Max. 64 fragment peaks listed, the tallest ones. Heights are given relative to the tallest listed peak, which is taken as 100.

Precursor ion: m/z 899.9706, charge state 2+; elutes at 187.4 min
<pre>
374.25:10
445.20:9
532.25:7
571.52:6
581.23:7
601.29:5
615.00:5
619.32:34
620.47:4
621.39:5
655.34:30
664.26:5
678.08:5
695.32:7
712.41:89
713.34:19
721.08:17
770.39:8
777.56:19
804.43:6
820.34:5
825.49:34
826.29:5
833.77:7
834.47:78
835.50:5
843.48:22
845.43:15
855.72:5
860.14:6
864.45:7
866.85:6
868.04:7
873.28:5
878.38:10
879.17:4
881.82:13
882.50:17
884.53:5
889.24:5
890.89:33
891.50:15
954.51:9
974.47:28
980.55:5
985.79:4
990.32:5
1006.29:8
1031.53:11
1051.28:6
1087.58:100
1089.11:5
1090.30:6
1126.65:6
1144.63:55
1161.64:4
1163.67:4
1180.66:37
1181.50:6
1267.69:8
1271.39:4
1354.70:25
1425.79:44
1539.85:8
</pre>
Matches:
- [TMT6plex]-SNTSPEELGPLANQL - 0.99
Modified residues: a TMT 6/10/11-plex tag on the N-terminus | Formula: C74[13C]4H128N19[15N]O28 | Theoretical neutral mass: 1797.9311 Da | Error: -2.5 ppm | Explained intensity: 63% | Backbone bonds with an ion: 9 of 14 | Specificity: one end was not made by the enzyme | Order not shown by the fragments: S1-T3, P5-E6, P10-L11, Q14-L15
Labelled peaks: 374.25 -> y3, 445.20 -> y4, 655.34 -> y6, 712.41 -> y7, 825.49 -> y8, 954.51 -> y9, 1180.66 -> y11, 1267.69 -> y12, 532.25 -> b3, 619.32 -> b4, 845.43 -> b6, 974.47 -> b7, 1087.58 -> b8, 1144.63 -> b9, 1354.70 -> b11, 1425.79 -> b12, 1539.85 -> b13, 695.32 -> y7-NH3, 1163.67 -> y11-NH3, 601.29 -> b4-H2O, 1126.65 -> b9-H2O, 890.89 -> parent-H2O++, 620.47 -> b4 isotope, 713.34 -> y7 isotope, 1181.50 -> y11 isotope

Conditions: The sample was prepared from Rattus norvegicus. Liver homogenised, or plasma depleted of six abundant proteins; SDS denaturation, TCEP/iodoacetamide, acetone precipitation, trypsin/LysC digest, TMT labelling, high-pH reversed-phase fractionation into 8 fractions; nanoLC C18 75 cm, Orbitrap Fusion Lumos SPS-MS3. The sample: strain: Han Wistar (RjHan:WI); time: 12 weeks on diet; diet: CDAA and CSAA animals mixed in one TMT plex. Digested with trypsin. The mass spectrometer used was Orbitrap Fusion Lumos, with CID as the fragmentation method. Low-resolution MS/MS; allow 0.5 m/z on fragment masses.